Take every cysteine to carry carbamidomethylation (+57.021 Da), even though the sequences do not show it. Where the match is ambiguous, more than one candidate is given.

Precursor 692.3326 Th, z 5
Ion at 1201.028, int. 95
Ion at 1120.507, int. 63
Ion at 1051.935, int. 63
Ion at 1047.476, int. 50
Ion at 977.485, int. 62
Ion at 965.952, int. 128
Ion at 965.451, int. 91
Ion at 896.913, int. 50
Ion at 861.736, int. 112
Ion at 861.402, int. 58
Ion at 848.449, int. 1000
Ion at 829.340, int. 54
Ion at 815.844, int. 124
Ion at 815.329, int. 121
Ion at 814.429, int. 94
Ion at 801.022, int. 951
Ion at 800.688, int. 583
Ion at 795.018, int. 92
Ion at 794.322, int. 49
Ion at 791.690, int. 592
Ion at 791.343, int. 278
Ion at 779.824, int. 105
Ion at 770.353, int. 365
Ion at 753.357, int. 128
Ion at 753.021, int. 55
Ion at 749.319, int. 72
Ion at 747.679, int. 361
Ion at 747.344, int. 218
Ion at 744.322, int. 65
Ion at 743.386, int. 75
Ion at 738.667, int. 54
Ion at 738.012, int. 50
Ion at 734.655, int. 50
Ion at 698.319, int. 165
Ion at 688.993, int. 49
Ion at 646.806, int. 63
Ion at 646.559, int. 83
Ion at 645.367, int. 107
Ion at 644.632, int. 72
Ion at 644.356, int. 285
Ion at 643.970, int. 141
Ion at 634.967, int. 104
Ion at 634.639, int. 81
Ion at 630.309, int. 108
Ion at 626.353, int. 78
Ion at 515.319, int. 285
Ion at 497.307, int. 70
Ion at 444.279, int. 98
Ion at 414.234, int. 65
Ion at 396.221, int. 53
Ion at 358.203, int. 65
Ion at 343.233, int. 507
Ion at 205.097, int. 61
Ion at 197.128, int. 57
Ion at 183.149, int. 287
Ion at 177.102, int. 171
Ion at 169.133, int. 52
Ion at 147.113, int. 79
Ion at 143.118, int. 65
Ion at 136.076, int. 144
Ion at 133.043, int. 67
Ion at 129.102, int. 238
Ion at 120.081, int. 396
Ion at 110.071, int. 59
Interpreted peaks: 110.071 [imm. H]; 120.081 [imm. F]; 129.102 [y1-H2O]; 133.043 [imm. C(cam)]; 136.076 [imm. Y]; 143.118 [a2]; 147.113 [y1]; 169.133 [internal PV-CO]; 177.102 [internal GF-CO]; 197.128 [internal PV]; 205.097 [internal GF]; 343.233 [y3]; 396.221 [y7^2+]; 414.234 [b4]; 444.279 [y4]; 497.307 [y5-H2O]; 515.319 [y5]; 626.353 [y6-H2O]; 630.309 [b6]; 643.970 [b16^3+]; 644.356 [y6]; 645.367 [y6 isotope]; 698.319 [b17^3+]; 743.386 [b7]; 747.344 [b18^3+]; 747.679 [b18^3+ isotope]; 800.688 [b19^3+]; 801.022 [b19^3+ isotope]; 814.429 [b8]; 848.449 [y8]; 896.913 [b15^2+]; 965.451 [b16^2+]; 965.952 [b16^2+ isotope]; 977.485 [b9]; 1120.507 [b18^2+]
Matches:
1. GLKDESLAYIYHCQNHYFCPIGFEATPVK | 99%
Molecular formula: C158H229N39O45S2
Error: -0.1 ppm
Observed mass: 3456.627 Da

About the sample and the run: Sample details: run type: standard; material: synthetic tryptic peptide pool. Instrument and fragmentation method: Orbitrap Fusion ETD, HCD. Sample: chemically synthesised peptides.